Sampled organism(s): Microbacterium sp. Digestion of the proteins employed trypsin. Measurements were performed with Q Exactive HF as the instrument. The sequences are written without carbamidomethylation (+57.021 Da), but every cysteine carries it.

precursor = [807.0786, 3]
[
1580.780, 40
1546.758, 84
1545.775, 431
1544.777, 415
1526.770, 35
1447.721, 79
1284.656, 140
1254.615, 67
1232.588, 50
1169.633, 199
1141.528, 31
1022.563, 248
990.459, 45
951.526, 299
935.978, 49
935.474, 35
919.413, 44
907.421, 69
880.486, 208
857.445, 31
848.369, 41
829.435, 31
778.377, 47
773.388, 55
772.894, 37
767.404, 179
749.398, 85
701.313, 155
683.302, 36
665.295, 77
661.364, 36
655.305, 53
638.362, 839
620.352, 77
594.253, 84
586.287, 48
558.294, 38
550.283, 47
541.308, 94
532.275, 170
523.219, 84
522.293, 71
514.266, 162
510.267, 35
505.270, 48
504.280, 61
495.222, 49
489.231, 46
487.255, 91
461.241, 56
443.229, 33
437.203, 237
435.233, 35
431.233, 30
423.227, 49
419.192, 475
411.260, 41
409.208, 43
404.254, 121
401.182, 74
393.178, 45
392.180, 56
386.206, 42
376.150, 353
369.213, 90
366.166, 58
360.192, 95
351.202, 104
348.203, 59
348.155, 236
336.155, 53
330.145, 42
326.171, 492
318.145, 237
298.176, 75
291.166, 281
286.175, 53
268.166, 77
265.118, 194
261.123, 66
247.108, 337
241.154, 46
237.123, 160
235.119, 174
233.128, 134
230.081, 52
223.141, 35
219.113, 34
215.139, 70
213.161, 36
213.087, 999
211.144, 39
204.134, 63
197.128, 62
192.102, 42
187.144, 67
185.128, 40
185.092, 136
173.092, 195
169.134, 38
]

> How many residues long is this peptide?
22 residues long.

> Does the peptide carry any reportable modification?
No modification to report.

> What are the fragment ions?
204.13	y2+ +GK
291.17	y3+ +S
404.25	y4+ +I
541.31	y5+ +H
638.36	y6+ +P
767.40	y7+ +E
880.49	y8+ +L
951.53	y9+ +A
1022.56	y10+ +A
1169.63	y11+ +F
1284.66	y12+ +D
1447.72	y13+ +Y
1544.78	y14+ +P
772.89	y14++
829.44	y15++ +L
935.47	y17++ +PD
173.09	b2+ +AT
336.16	b3+ +Y
437.20	b4+ +T
550.28	b5+ +L
620.35	y6-H2O+
749.40	y7-H2O+
1526.77	y14-H2O+
318.15	b3-H2O+
419.19	b4-H2O+
532.28	b5-H2O+
857.45	b8-H2O+
1232.59	b11-H2O+
409.21	a4+
522.29	a5+
185.09	int(PD-CO)
185.13	int(AL)
187.14	int(TL-CO)
197.13	int(TL-H2O)
211.14	int(LP)
213.09	int(PD)
215.14	int(TL)
219.11	int(FA)
233.13	int(PY-CO)
235.12	int(PH)
237.12	int(TY-CO)
247.11	int(TY-H2O)
261.12	int(PY)
265.12	int(TY)
326.17	int(LPD)
348.16	int(TYT-H2O)
348.20	int(PHI)
366.17	int(TYT)
376.15	int(PYD)
423.23	int(PDLP)
435.23	int(PHIS)
489.23	int(DLPY)
523.22	int(PYDF)
586.29	int(PDLPY)
594.25	int(PYDFA)
665.30	int(PYDFAA)
701.31	int(PDLPYD)
773.39	y14++ 13C
935.98	y17++ 13C
1545.78	y14+ 13C

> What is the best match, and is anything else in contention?
1. ATYTLPDLPYDFAALEPHISGK (99%)

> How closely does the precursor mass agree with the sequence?
Calculated m/z 807.0775 implies an error of +1.3 ppm.

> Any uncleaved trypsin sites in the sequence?
None were missed.

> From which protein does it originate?
Superoxide dismutase (NMQ05_07460, A0ACD4B9N3, Microbacterium maritypicum), residues 2 to 23.